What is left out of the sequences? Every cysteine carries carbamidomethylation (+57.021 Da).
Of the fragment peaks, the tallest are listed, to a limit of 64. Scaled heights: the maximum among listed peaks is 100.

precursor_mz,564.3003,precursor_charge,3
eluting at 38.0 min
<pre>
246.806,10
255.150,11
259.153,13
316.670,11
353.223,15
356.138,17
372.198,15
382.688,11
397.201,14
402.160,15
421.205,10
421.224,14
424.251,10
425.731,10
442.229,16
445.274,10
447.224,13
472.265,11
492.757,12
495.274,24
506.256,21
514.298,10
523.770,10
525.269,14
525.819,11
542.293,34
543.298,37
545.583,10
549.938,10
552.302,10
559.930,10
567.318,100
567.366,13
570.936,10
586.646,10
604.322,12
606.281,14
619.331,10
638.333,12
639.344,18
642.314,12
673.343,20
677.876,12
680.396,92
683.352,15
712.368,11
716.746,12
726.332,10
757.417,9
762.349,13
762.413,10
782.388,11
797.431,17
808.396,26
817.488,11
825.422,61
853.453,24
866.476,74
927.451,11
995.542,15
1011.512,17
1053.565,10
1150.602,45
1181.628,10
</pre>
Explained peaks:
  397.201 y3 +SYK
  567.318 y5 +GL
  680.396 y6 +L
  866.476 y7 +W
  542.293 b5
  639.344 b6 +P
  825.422 b7 +W
  1011.512 b8 +W
  506.256 b8++
  1181.628 b10 +LG
  525.269 b5-NH3
  808.396 b7-NH3
  514.298 a5
  797.431 a7
  421.205 int(GLSY)
Possible peptides:
  DKQGIPWWLGLSYK [0.80]
  DKQGLPWWLGISYK [0.20]
Observed mass: 1689.879 Da

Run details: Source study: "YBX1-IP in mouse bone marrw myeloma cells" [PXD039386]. The biological source of the sample is Mus musculus. Proteins interacting with YBX1 were immunoprecipitated from total lysate of mouse bone marrow myeloma cells using a YBX1 antibody and identified by mass spectrometry. Experimental condition: material: bone marrow myeloma cells; treatment: immunoprecipitation with anti-YBX1 antibody; extract: YBX1 immunoprecipitate, in-gel trypsin digest. Enzyme: trypsin. The instrument in this experiment was Q Exactive HF; ions were fragmented by CID.